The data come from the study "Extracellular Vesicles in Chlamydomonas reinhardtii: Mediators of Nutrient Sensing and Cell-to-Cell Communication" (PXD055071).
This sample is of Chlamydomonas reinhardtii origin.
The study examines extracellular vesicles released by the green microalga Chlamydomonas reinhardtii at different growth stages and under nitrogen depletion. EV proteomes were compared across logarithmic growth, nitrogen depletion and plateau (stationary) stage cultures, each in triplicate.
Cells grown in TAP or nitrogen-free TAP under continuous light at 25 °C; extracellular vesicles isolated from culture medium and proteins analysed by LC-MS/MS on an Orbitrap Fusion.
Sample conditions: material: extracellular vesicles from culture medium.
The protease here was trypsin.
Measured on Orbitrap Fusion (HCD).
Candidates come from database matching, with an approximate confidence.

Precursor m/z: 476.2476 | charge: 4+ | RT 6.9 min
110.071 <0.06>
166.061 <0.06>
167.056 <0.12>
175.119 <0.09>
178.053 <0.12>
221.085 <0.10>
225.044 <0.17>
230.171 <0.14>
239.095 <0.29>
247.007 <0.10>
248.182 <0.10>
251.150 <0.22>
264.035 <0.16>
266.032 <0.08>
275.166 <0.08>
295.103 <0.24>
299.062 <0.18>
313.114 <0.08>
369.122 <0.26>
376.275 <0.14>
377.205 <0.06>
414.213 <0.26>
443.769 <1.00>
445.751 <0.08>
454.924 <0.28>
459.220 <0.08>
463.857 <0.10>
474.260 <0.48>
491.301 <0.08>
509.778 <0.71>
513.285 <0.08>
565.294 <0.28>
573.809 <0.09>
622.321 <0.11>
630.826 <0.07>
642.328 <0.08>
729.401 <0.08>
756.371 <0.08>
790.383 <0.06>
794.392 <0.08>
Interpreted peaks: y1+ = 376.275, y2+ = 491.301, y5++ = 445.751, y6++ = 474.260, y7++ = 509.778, y8++ = 573.809, y10++ = 630.826, b2+ = 251.150, b3+ = 414.213, b4+ = 513.285, b5+ = 642.328, b7+ = 756.371, y8-NH3++ = 565.294, y10-NH3++ = 622.321, imm H = 110.071, tag ion = 230.171
Putative peptide: LHYVEGGQAGNREDK[TMT6plex] 99%
Modifications: a TMT 6/10/11-plex tag on K15
Chemical formula: C78[13C]4H129N24[15N]O27
Calculated monoisotopic mass: 1900.9594 Da
Precursor mass error: +1.0 ppm
Explained intensity: 43%
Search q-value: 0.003
Protein: 60S ribosomal protein L7 (CHLRE_12g537800v5, A0A2K3D598)
Observed mass: 1900.961 Da